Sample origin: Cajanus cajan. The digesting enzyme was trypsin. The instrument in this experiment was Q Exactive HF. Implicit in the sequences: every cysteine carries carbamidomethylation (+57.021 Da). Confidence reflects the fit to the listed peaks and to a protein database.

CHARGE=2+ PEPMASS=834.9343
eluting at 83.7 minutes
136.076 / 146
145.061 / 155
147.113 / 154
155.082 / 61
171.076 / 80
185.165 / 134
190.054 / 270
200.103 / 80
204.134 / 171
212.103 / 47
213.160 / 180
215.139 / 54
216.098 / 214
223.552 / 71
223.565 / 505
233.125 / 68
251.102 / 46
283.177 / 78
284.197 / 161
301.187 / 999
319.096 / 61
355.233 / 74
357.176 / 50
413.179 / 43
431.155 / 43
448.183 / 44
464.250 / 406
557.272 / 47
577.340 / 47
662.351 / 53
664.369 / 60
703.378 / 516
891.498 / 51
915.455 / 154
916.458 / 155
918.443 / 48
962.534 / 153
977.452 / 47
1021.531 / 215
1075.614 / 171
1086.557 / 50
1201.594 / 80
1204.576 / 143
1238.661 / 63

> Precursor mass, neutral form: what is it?
Neutral mass = 2 × (m/z − 1.00728) = 1667.854 Da.

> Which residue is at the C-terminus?
That is lysine (K).

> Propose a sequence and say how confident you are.
SGAQSYLANLSLYPGK
How sure: 99%

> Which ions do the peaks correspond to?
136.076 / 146 immonium Y
145.061 / 155 b2
147.113 / 154 y1
155.082 / 61 internal PG
171.076 / 80 none
185.165 / 134 none
190.054 / 270 none
200.103 / 80 internal AQ
204.134 / 171 y2
212.103 / 47 none
213.160 / 180 none
215.139 / 54 none
216.098 / 214 b3
223.552 / 71 none
223.565 / 505 none
233.125 / 68 none
251.102 / 46 internal SY
283.177 / 78 y3-H2O
284.197 / 161 none
301.187 / 999 y3
319.096 / 61 none
355.233 / 74 none
357.176 / 50 none
413.179 / 43 b5-H2O
431.155 / 43 none
448.183 / 44 none
464.250 / 406 y4
557.272 / 47 none
577.340 / 47 y5
662.351 / 53 none
664.369 / 60 y6
703.378 / 516 none
891.498 / 51 y8
915.455 / 154 none
916.458 / 155 none
918.443 / 48 none
962.534 / 153 y9
977.452 / 47 none
1021.531 / 215 none
1075.614 / 171 y10
1086.557 / 50 none
1201.594 / 80 none
1204.576 / 143 none
1238.661 / 63 none

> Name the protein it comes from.
Protein COFACTOR ASSEMBLY OF COMPLEX C SUBUNIT B CCB4, chloroplastic (KK1_012212, A0A151TFV2), residues 243 to 258.

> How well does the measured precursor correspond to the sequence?
The computed m/z is 834.9332; the error is therefore +1.3 ppm.